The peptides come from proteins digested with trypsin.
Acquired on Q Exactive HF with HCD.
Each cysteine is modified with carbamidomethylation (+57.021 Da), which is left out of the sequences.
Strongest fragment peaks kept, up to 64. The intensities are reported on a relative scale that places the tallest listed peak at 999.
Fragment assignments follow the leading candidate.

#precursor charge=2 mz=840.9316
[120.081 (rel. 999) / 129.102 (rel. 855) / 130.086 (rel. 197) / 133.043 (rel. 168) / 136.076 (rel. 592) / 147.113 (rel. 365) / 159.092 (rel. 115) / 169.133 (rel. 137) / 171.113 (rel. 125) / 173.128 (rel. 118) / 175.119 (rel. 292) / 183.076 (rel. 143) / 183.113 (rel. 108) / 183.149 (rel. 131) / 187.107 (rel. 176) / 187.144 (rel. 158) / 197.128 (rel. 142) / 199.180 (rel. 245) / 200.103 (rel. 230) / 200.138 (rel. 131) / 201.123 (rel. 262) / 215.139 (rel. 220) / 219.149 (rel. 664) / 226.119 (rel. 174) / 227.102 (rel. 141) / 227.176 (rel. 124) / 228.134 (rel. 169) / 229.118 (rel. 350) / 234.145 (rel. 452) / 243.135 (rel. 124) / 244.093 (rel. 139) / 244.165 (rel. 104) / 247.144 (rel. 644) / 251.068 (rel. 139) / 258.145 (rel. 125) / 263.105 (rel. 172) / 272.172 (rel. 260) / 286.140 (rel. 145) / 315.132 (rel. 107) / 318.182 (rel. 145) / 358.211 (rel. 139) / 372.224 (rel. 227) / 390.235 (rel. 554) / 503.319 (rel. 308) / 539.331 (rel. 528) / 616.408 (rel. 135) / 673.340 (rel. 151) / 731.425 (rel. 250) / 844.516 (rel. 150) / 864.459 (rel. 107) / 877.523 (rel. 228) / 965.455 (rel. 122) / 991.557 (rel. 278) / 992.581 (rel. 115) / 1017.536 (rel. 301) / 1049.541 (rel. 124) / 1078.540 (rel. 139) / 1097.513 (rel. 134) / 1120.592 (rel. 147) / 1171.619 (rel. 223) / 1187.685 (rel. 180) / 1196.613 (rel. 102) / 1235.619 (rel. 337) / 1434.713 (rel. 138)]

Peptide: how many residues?
15 amino acid residues.

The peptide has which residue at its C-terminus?
Residue: lysine (K).

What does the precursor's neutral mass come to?
Using (m/z − 1.00728) × 2, the mass is 1679.849 Da.

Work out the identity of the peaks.
y1 +K 147.113
y2 +S 234.145
y4 +GV 390.235
y5 +I 503.319
y6 +I 616.408
y7 +D 731.425
y8 +I 844.516
y9 +M[+15.9949] 991.557
y10 +E 1120.592
y11 +D 1235.619
y13 +AQ 1434.713
b2 +VF 247.144
b3 +A 318.182
y1-H2O 129.102
y1-NH3 130.086
y4-H2O 372.224
y11-CH4SO 1171.619
y12-H2O 2+ 673.340
a2 219.149
IG internal 171.113
VS internal 187.107
II-CO internal 199.180
AQ internal 200.103
ID-CO internal 201.123
II internal 227.176
ID internal 229.118
QD internal 244.093
AQD internal 315.132
imm F 120.081

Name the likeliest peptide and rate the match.
VFAQDEM[+15.9949]IDIIGVSK 99%

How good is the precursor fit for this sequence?
m/z (calc) = 840.9293; error = +2.7 ppm.

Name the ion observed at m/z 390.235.
m/z 390.235 corresponds to y4, i.e. the last 4 residues (GVSK), charge 1+.

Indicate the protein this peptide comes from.
60S ribosomal protein L3 (pdam_00011824, A0A3M6TAM5, Pocillopora damicornis), residues 223 to 237.

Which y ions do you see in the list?
y1, y2, y4, y5, y6, y7, y8, y9, y10, y11 and y13.